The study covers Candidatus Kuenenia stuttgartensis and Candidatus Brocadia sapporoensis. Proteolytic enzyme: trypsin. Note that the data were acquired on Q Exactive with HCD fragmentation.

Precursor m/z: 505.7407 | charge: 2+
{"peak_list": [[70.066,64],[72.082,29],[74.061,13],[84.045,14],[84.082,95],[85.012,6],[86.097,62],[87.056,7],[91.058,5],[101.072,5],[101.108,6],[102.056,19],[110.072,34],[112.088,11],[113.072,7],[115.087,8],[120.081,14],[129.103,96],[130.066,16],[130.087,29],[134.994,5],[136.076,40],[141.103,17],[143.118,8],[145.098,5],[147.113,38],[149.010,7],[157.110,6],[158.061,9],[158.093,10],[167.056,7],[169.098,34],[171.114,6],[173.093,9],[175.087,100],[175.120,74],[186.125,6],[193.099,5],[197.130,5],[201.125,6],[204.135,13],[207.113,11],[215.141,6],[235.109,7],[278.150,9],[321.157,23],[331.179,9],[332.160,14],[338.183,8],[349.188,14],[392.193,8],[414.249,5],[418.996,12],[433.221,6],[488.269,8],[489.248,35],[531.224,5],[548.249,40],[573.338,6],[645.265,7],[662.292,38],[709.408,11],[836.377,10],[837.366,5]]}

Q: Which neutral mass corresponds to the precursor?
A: With 1.00728 as the proton mass, (m/z − 1.00728) × 2 = 1009.467 Da.

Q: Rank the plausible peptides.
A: RFEDNW(ox)K 0.90

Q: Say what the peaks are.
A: 84.045 = immonium E-H2O, 84.082 = immonium K-NH3, 87.056 = immonium N, 101.108 = immonium K, 102.056 = immonium E, 112.088 = immonium R-NH3, 120.081 = immonium F, 129.103 = y1-H2O, 130.087 = y1-NH3, 147.113 = y1, 331.179 = y2-H2O, 332.160 = y2-NH3, 349.188 = y2, 433.221 = b3, 531.224 = b4-NH3, 548.249 = b4, 645.265 = b5-NH3, 662.292 = b5